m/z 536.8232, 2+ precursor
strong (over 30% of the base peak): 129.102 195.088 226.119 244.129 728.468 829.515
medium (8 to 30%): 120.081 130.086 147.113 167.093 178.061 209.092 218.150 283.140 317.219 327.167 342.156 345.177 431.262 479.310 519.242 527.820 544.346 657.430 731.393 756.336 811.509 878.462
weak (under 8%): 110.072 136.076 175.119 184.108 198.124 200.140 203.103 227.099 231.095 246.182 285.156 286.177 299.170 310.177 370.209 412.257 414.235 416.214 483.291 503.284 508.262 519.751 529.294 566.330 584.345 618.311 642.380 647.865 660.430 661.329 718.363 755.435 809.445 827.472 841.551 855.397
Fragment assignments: y1 +K 147.113; y2 +V 246.182; y3 +A 317.219; y4 +N 431.262; y5 +I 544.346; y6 +L 657.430; y7 +A 728.468; y8 +T 829.515; y9^2 +K 479.310; b2 +DK 244.129; b3 +T 345.177; b4 +A 416.214; b5 +L 529.294; b6 +I 642.380; b8^2 +NA 414.235; y1-H2O 129.102; y1-NH3 130.086; y8-H2O 811.509; b2-H2O 226.119; b3-H2O 327.167; b8-H2O 809.445; precursor-H2O^2 527.820; NAV internal 285.156; TAL internal 286.177; INA internal 299.170; ALIN internal 412.257
Peptide call: DKTALINAVK
ID confidence: 99%
Mods: none
Theoretical neutral mass: 1071.6288 Da
Cleavages seen: 9 of 9
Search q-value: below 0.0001
Protein match: Amidohydrolase (Celly_2741, F0RAY1)
Residues whose order the peaks leave open: none

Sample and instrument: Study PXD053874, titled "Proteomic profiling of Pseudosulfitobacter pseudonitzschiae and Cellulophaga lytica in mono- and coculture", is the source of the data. The study's record names Cellulophaga lytica and Pseudosulfitobacter pseudonitzschiae. Recorded for this sample: material: cells from agar colonies; medium: RMAR agar (1.2% agar). Protein cleavage by trypsin. MS2 spectra: HCD, acquired on Orbitrap Exploris 480.